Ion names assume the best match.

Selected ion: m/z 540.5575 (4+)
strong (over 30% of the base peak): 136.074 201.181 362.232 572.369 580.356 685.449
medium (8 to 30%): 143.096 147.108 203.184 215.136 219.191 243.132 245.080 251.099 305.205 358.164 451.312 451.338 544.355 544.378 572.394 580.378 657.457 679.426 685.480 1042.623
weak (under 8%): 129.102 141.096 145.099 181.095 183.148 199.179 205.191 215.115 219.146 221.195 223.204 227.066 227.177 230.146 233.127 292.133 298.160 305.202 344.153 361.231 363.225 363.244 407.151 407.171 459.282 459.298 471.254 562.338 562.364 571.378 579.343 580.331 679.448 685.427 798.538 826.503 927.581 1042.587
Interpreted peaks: {"451.31": "y1 +K(itraq8)", "580.36": "y2 +E", "679.43": "y3 +V", "826.50": "y4 +F", "362.23": "b1 +(itraq8)-G", "459.28": "b2 +P", "572.37": "b3 +I", "685.45": "b4 +L", "798.54": "b5 +L", "927.58": "b6 +E", "1042.62": "b7 +D", "562.34": "y2-H2O", "544.38": "a3", "657.46": "a4", "215.14": "int(LE-CO)", "243.13": "int(LE)", "407.15": "int(DYQ)", "136.07": "immonium Y"}
Peptide candidates: {"(itraq8)-GPILLEDYQFVEK(itraq8)": 0.99}
Modified residues: an iTRAQ 8-plex tag on the N-terminus and an iTRAQ 8-plex tag on K13
Mass error: -5.8 ppm
Intensity explained: 53%
Backbone bonds with an ion: 11 of 12
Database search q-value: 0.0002
Protein match: Catalase (Ahy_A08g037744, A0A445BRP0)
Residues: 38-50
Stretches of unproven order: Y8-Q9

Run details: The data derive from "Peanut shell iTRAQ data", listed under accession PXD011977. organism=Arachis hypogaea. Recorded for this sample: run type: fraction series; material: shell; extract: high-pH reversed-phase peptide fraction; itraq channels: mixed treatment conditions. Enzymatic digestion was performed using trypsin. Data were collected on TripleTOF 5600.